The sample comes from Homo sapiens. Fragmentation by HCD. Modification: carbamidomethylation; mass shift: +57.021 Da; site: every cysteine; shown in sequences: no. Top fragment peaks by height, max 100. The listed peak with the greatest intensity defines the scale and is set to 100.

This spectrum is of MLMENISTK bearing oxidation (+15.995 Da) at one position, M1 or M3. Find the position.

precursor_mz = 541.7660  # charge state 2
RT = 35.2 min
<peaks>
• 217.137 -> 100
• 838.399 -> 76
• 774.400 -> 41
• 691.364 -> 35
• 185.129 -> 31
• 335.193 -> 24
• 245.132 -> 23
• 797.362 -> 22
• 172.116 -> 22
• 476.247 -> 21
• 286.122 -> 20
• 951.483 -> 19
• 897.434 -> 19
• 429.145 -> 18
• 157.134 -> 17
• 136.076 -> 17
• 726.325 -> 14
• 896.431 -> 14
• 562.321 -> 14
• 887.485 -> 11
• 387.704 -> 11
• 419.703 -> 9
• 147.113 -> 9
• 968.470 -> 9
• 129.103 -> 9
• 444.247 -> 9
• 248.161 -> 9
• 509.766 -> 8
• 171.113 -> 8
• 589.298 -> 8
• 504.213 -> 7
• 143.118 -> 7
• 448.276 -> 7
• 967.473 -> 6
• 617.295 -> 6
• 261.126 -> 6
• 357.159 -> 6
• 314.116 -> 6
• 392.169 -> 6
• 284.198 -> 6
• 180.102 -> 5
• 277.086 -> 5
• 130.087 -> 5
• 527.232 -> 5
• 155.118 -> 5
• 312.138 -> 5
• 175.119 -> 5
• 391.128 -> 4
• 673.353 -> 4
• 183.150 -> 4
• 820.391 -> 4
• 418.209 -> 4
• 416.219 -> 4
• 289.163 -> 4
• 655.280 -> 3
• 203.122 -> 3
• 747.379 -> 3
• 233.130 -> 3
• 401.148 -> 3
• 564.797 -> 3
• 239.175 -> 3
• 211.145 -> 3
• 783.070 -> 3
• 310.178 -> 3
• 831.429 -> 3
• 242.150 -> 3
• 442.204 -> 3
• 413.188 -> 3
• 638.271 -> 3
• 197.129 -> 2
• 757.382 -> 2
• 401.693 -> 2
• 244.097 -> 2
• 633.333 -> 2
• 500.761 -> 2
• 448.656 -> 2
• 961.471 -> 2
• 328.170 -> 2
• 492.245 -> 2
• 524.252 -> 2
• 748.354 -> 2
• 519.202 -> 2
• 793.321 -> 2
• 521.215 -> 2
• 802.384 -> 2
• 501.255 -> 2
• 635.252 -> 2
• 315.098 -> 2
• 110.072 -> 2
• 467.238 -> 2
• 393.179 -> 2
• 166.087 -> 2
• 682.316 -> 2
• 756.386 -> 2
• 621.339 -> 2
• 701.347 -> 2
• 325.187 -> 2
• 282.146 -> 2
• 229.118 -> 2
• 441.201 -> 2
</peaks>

What is seen for b2 at 245.132, y8^2 at 476.247 and y7 at 838.399 fits M3 and does not fit M1. The site turns out to be M3: MLM(ox)ENISTK.

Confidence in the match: 0.99
Annotation: 129.103 is y1-H2O | 130.087 is y1-NH3 | 147.113 is y1 | 217.137 is a2 | 245.132 is b2 | 248.161 is y2 | 261.126 is int. LM(ox) | 277.086 is int. M(ox)E | 328.170 is b3-CH4SO | 335.193 is y3 | 387.704 is y7-CH4SO^2 | 391.128 is int. M(ox)EN | 392.169 is b3 | 419.703 is y7^2 | 444.247 is y8-CH4SO^2 | 448.276 is y4 | 467.238 is y8-H2O^2 | 476.247 is y8^2 | 504.213 is int. LM(ox)EN | 509.766 is prec-CH4SO^2 | 521.215 is b4 | 562.321 is y5 | 635.252 is b5 | 673.353 is y6-H2O | 691.364 is y6 | 774.400 is y7-CH4SO | 820.391 is y7-H2O | 838.399 is y7 | 887.485 is y8-CH4SO | 951.483 is y8